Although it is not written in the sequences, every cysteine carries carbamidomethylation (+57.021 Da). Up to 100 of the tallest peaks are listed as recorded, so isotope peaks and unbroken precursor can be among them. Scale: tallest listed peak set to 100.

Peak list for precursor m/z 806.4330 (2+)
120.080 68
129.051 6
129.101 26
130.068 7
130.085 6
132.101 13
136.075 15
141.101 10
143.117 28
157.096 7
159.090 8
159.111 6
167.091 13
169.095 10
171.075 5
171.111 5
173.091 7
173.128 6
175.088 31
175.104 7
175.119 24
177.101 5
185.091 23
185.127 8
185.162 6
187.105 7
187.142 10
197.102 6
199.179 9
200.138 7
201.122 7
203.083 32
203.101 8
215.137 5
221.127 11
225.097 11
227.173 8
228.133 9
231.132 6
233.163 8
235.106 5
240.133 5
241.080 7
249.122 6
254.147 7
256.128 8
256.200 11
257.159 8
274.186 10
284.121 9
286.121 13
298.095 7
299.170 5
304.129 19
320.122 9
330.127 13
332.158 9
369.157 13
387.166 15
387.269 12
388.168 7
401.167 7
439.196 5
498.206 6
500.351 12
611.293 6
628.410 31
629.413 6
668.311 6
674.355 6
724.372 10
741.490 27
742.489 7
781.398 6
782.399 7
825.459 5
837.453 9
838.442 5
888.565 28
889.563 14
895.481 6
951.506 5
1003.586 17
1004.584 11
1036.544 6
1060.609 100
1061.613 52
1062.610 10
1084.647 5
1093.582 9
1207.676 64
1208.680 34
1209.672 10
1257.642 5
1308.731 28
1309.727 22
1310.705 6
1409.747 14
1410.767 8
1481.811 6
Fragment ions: y(1) +R (175.119), y(2) +V (274.186), y(3) +L (387.269), y(4) +L (500.351), y(5) +Q (628.410), y(6) +I (741.490), y(7) +F (888.565), y(8) +D (1003.586), y(9) +G (1060.609), y(10) +F (1207.676), y(11) +T (1308.731), b(2) +MA (203.083), b(3) +T (304.129), y(2)-NH3 (257.159), b(3)-H2O (286.121), b(4)-H2O (387.166), a(2) (175.088), int AT (173.091), int TT-H2O (185.091), int LL-CO (199.179), int TT (203.101), int TF-CO (221.127), int LL (227.173), int TF (249.122), int FGD (320.122), immonium F (120.080), b(4)-H2O isotope (388.168), y(5) isotope (629.413), y(6) isotope (742.489), y(7) isotope (889.563), y(8) isotope (1004.584), y(9) isotope (1061.613), y(9) 2nd isotope (1062.610), y(10) isotope (1208.680), y(11) isotope (1309.727)
Best candidate: MATTFGDFIQLLVR
Conf.: 0.99
Close rivals: none close
Formula: C74H118N18O20S
Precursor mass error: +1.5 ppm
Share of listed intensity explained: 60%
Cleavages seen: 12 of 13
Precursor neutral mass: 1610.851 Da
Cleavage: one end was not made by the enzyme
Residues the ladder does not order: M1-A2

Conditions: Recorded for this sample: genotype: wild type; material: liver. The digesting enzyme was trypsin. The method of fragmentation was HCD.